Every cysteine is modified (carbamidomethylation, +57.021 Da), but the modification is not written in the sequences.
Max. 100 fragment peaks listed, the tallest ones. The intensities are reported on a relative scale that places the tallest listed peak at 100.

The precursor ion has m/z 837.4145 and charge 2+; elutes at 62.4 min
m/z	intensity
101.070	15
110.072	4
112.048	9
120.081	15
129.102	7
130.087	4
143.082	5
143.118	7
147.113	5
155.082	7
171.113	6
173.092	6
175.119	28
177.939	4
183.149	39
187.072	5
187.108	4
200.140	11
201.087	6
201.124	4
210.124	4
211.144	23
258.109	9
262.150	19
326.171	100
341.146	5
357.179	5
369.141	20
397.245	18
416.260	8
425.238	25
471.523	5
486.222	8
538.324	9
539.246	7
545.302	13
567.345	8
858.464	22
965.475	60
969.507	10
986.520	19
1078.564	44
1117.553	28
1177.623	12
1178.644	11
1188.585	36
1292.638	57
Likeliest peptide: EAADVAMQAIEEGLAR
Assignment confidence: almost certain, 99%
Alternative assignments: none
Theoretical neutral mass: 1672.8090 Da
Precursor error: +3.2 ppm
Matched intensity: 31%
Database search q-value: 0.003
Protein match: Malate dehydrogenase (TPE_1890, S6A8T0)
Protein positions: 427-442
Residues the ladder does not order: E1-A2, A3-V5, A9-E11, G13-A15
Peak annotations:
175.12  y1
416.26  y4
545.30  y5
858.46  y8
986.52  y9
1117.55  y10
1188.59  y11
201.09  b2
486.22  b5
969.51  y9-NH3
369.14  b4-H2O
539.25  b6-H2O
173.09  a2
258.11  int AAD
357.18  int AADV
101.07  Q immonium

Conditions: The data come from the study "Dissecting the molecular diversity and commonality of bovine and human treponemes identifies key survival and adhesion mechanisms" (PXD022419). Sample conditions: organism: Treponema pedis; material: cell pellet. enzyme=trypsin. Instrument = Q Exactive.